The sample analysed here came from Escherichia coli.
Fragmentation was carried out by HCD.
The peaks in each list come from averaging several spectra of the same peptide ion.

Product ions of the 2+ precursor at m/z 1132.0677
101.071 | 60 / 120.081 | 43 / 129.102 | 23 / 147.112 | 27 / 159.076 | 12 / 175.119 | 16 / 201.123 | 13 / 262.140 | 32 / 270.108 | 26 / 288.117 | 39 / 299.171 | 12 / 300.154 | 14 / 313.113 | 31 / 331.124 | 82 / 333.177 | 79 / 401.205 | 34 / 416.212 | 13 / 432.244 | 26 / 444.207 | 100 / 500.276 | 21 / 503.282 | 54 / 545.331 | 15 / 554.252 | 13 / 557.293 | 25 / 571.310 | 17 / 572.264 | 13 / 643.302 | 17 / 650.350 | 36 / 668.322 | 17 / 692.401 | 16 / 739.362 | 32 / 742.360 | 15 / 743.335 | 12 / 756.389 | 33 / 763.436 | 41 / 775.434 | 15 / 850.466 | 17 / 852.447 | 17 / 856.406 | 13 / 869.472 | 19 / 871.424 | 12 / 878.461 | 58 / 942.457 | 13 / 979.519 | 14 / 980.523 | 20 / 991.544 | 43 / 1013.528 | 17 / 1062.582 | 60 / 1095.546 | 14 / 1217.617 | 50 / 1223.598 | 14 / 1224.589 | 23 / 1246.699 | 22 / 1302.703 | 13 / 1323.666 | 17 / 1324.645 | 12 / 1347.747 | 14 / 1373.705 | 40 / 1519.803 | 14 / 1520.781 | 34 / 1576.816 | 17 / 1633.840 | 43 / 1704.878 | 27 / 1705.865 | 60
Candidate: DSQLIGQF(+0.98)GVGFYSAFIVADK
Certainty: confident, 99%
Chemical formula: C106H155N23O32; Calculated monoisotopic mass: 2262.1209 Da; Share of listed intensity explained: 42%; From protein: Chaperone protein HtpG (htpG, P0A6Z3); Residues: 116-136; Species: Escherichia coli
Peaks accounted for:
* 147.112 = y1
* 262.140 = y2
* 333.177 = y3
* 432.244 = y4
* 545.331 = y5
* 692.401 = y6
* 763.436 = y7
* 850.466 = y8
* 1013.528 = y9
* 1217.617 = y11
* 1373.705 = y13
* 331.124 = b3
* 444.207 = b4
* 557.293 = b5
* 129.102 = y1-H2O
* 313.113 = b3-H2O
* 416.212 = a4
* 299.171 = int(IGQ)
* 101.071 = imm(Q)
* 120.081 = imm(F)